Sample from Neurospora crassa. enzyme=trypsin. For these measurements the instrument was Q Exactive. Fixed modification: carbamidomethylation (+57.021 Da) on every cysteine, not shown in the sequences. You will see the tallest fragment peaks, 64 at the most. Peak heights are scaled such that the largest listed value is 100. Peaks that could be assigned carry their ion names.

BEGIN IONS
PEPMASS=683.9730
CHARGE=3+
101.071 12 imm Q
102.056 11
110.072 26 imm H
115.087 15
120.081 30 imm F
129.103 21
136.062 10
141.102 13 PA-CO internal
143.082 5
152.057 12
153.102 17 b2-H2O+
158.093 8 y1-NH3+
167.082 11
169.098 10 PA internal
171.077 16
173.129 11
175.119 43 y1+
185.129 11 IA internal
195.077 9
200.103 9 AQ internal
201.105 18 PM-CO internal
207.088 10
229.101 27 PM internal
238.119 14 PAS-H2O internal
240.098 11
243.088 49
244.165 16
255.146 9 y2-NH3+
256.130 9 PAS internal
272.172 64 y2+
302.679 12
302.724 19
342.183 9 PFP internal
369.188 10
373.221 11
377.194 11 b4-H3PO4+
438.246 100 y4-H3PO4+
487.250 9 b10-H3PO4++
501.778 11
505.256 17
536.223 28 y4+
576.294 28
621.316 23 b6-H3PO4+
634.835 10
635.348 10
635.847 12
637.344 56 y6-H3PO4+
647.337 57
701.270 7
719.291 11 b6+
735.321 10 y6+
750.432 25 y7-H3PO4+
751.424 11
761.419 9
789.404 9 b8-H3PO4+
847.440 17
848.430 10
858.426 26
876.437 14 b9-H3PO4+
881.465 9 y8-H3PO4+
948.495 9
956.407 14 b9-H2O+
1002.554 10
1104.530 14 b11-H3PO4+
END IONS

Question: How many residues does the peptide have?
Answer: Residue count: 18.

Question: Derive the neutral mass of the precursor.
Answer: 2048.897 Da, which is the difference m/z − 1.00728 multiplied by 3.

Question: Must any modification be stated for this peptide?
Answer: Yes, specifically phosphorylation on S3 and phosphorylation on S16.

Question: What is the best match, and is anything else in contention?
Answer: AVS(ph)HPFPASPMIAQPS(ph)PR, probability 0.98